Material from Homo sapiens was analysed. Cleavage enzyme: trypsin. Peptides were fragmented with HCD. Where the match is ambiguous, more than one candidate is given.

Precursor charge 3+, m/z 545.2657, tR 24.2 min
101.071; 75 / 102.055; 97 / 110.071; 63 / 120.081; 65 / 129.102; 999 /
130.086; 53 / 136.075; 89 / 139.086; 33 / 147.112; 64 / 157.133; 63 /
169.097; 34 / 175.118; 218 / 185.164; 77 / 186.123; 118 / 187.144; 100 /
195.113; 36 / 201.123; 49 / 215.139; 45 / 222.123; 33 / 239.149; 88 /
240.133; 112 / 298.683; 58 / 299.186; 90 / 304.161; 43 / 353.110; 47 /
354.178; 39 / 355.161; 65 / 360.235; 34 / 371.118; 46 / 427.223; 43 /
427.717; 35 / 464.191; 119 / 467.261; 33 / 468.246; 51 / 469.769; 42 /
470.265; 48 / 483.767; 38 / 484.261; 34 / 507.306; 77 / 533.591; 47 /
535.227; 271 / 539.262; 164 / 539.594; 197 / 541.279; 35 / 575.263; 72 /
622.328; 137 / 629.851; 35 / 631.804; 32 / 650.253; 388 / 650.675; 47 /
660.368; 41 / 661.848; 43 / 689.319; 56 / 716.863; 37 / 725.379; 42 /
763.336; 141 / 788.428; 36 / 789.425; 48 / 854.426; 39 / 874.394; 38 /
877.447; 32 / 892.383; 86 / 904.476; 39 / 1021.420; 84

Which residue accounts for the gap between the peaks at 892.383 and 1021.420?
Subtraction gives 129.037, which matches the residue mass of glutamate (E) (129.043).

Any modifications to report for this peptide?
Yes. Mods: carbamidomethylation on C11.

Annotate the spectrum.
101.071 a1+
102.055 Imm-E
120.081 b2-H2O++
175.118 y1+
239.149 b2-H2O+
240.133 b2-NH3+
304.161 y2+
354.178 b3-H2O+
355.161 b3-NH3+
427.223 b7-H2O++
427.717 b7-NH3++
464.191 y3+
467.261 b4-H2O+
468.246 b4-NH3+
483.767 b8-H2O++
484.261 b8-NH3++
535.227 y4+
539.262 parent-H2O+++
539.594 parent-NH3+++
541.279 b9-H2O++
575.263 y9++
631.804 y10++
650.253 y5+
689.319 y11++
725.379 b6-NH3+
763.336 y6+
854.426 b7-NH3+
892.383 y7+
1021.420 y8+

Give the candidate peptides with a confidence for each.
QKDLKEELDAC[+57.0215]ER
P(correct): 0.99

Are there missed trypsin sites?
Missed cleavages: 2; C-terminal to K2 and K5.

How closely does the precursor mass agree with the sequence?
The expected m/z is 545.2665, making the error -1.5 ppm.

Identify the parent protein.
Coiled-coil domain-containing protein 136 (CCDC136, Q96JN2), residues 888 to 900.

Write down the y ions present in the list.
y1, y2, y3, y4, y5, y6, y7, y8, y9, y10 and y11.